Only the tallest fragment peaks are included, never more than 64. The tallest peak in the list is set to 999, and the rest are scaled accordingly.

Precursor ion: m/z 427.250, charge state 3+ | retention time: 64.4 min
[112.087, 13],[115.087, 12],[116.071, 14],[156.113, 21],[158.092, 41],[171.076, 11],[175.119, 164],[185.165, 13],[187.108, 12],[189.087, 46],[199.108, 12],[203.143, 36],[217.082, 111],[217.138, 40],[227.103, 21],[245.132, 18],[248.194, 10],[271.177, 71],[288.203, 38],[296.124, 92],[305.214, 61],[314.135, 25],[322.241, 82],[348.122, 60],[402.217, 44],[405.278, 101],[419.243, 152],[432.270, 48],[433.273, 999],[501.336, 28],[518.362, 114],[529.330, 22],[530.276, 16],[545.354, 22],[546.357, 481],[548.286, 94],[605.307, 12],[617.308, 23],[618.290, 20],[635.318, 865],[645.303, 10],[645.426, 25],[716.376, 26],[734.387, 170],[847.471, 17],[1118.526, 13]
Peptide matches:
1) [+304.2071]-QIVSEMLR (high)
PTMs: a TMTpro tag on the N-terminus | Formula: C49[13C]7H99N13[15N]2O16S | Monoisotopic mass: 1278.7290 Da | Backbone bonds with an ion: 7 of 7 | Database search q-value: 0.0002 | Protein: AP-2 complex subunit alpha (Ap2a1, A0A8I6A4J2) | Location: 439-446 | Taxon: Rattus norvegicus
Interpreted peaks: 175.119 (y(1)), 288.203 (y(2)), 419.243 (y(3)), 548.286 (y(4)), 635.318 (y(5)), 734.387 (y(6)), 847.471 (y(7)), 433.273 (b(1)), 546.357 (b(2)), 645.426 (b(3)), 158.092 (y(1)-17), 271.177 (y(2)-17), 402.217 (y(3)-17), 530.276 (y(4)-18), 617.308 (y(5)-18), 618.290 (y(5)-17), 716.376 (y(6)-18), 529.330 (b(2)-17), 405.278 (a(1)), 518.362 (a(2)), 187.108 (VS internal), 189.087 (SE-28 internal), 217.082 (SE internal), 217.138 (ML-28 internal), 245.132 (ML internal), 348.122 (SEM internal), 112.087 (Imm-R-17), 305.214 (tag ion)

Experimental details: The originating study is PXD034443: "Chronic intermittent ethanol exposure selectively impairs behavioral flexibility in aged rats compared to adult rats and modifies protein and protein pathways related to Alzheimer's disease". organism=Rattus norvegicus. The sample: material: hippocampus; time: aged (70 weeks old at start); tmt mix: ethanol gavage and water gavage rats; fraction: 7. The digest was prepared with trypsin. Mass spectrometer: Q Exactive HF.